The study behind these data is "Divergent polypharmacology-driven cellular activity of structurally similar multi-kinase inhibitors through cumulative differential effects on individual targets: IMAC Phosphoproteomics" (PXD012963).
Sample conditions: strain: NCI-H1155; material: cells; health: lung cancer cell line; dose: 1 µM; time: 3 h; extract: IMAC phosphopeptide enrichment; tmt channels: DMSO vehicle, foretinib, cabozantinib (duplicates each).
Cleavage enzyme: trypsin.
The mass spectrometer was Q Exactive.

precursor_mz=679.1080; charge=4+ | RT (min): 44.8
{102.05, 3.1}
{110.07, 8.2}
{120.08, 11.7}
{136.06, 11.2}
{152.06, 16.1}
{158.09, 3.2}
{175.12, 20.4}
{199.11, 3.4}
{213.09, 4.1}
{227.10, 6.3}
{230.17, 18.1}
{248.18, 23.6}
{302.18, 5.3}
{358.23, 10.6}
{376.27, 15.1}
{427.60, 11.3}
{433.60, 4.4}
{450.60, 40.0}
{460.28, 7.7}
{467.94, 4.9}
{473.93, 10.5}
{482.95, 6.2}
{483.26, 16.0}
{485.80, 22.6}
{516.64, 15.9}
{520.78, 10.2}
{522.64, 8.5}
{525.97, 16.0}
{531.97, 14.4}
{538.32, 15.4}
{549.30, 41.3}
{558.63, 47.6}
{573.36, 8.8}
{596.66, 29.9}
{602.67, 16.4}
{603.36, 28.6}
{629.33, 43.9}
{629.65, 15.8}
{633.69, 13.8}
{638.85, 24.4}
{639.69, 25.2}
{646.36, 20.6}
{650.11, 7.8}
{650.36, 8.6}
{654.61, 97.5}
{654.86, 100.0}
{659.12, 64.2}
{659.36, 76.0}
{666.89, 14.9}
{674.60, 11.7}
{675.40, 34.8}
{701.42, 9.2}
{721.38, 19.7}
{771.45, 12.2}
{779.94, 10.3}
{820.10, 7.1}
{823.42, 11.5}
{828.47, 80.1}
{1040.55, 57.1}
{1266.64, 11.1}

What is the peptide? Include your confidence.
[TMT6plex]-MVIQLRPGRS[Phospho]PEPDGPAPAFLR (prob. 0.99)

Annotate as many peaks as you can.
654.86 is p-H3PO4 4+ 13C | 654.61 is p-H3PO4 4+ | 828.47 is y8 | 1040.55 is y10 | 558.63 is b12 3+ | 675.40 is b10-H3PO4 2+ | 603.36 is y5 | 485.80 is b6 2+ | 175.12 is y1 | 230.17 is intact tag | 483.26 is b10 3+ | 771.45 is y7 | 120.08 is immonium F | 674.60 is p-H2O 4+ | 823.42 is y16-H3PO4 2+ | 427.60 is b9 3+ | 1266.64 is y12 | 520.78 is y10 2+ | 701.42 is b4 | 573.36 is b3 | 460.28 is b2 | 227.10 is PE internal | 302.18 is y5 2+ | 213.09 is PD internal | 199.11 is PE-CO internal | 158.09 is y1-NH3 | 102.05 is immonium E

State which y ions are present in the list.
y1, y5, y7, y8, y10 and y12.

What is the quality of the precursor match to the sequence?
The error is -4.0 ppm, given a calculated m/z of 679.1107.